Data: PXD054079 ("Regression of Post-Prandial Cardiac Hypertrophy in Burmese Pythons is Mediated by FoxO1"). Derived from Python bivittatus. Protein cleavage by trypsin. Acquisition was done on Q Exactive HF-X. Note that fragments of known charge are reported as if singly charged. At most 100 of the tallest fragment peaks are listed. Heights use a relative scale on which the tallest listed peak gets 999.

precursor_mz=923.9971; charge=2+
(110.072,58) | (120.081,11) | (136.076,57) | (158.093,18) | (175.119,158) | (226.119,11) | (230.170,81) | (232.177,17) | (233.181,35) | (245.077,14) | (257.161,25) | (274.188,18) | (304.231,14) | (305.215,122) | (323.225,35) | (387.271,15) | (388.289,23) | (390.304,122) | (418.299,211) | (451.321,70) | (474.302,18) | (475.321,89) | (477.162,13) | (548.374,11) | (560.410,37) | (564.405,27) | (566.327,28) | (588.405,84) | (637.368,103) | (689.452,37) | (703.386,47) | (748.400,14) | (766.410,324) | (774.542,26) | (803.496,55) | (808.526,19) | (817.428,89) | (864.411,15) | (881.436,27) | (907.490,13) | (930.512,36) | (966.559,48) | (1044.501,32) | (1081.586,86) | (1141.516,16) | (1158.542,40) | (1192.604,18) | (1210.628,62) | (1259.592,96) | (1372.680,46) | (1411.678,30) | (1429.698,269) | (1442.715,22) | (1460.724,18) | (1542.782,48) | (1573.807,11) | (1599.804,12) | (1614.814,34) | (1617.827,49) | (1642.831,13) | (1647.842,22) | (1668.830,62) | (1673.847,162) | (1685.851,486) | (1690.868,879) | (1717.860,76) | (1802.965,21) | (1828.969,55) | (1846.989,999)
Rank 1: (+304.21)-IGITNYDEYSLVR
Confidence: very strong
Also possible: none close
Modified residues: a TMTpro tag on the N-terminus | Elemental formula: C77[13C]7H132N18[15N]2O26 | Theoretical neutral mass: 1845.9797 Da | Error: -0.0 ppm | Share of listed intensity explained: 56% | Bonds covered: 12 of 12 | Order taken from the database: none
Fragment assignments: 136.076 is Y immonium; 158.093 is y1-NH3; 175.119 is y1; 257.161 is y2-NH3; 274.188 is y2; 305.215 is whole tag; 387.271 is y3; 390.304 is a1; 418.299 is b1; 474.302 is y4; 475.321 is b2; 560.410 is a3; 588.405 is b3; 637.368 is y5; 689.452 is b4; 748.400 is y6-H2O; 766.410 is y6; 803.496 is b5; 864.411 is y7-NH3; 881.436 is y7; 966.559 is b6; 1044.501 is y8; 1081.586 is b7; 1141.516 is y9-NH3; 1158.542 is y9; 1210.628 is b8; 1259.592 is y10; 1372.680 is y11; 1411.678 is y12-H2O; 1429.698 is y12; 1442.715 is b10-H2O; 1460.724 is b10; 1573.807 is b11; 1846.989 is p